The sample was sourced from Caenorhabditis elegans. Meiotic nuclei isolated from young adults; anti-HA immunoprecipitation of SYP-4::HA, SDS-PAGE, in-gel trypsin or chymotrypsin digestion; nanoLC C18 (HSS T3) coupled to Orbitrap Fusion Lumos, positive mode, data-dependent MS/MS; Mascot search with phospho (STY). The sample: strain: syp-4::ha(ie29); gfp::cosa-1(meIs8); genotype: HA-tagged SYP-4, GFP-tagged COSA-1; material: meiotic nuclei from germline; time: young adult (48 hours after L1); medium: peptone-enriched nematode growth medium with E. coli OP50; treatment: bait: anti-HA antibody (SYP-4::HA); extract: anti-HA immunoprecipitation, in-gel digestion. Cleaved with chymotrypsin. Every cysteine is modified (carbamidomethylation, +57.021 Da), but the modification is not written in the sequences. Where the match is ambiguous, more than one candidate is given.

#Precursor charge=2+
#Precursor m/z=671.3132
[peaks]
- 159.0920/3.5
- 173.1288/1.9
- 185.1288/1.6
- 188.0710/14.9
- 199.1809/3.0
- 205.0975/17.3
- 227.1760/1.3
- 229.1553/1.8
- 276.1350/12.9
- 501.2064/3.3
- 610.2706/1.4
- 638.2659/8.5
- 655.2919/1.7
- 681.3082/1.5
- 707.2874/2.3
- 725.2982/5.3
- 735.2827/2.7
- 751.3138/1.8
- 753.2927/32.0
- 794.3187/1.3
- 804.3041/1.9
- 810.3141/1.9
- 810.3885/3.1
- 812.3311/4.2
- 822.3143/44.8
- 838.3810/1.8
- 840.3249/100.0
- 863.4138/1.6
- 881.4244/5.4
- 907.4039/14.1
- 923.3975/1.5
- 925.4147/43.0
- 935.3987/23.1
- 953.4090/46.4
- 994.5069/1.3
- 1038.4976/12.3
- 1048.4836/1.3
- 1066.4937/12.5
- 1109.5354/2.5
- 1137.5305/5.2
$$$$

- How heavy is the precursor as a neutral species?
  A neutral mass of 1340.612 Da follows from (m/z − 1.00728) × 2.

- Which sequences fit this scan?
  1. N(deam)GGRDHDSIIAW | 98%

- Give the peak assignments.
  159.0920 (imm(W)) | 185.1288 (internal IA) | 199.1809 (internal II-CO) | 205.0975 (y1) | 227.1760 (internal II) | 276.1350 (y2) | 501.2064 (b5) | 610.2706 (a6) | 638.2659 (b6) | 725.2982 (a7) | 735.2827 (b7-H2O) | 753.2927 (b7) | 812.3311 (a8) | 822.3143 (b8-H2O) | 840.3249 (b8) | 925.4147 (a9) | 935.3987 (b9-H2O) | 953.4090 (b9) | 1038.4976 (a10) | 1048.4836 (b10-H2O) | 1066.4937 (b10) | 1109.5354 (a11) | 1137.5305 (b11)

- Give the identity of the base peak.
  m/z 840.3249 is due to b8, that is, the first 8 residues (NGGRDHDS), charge 1+.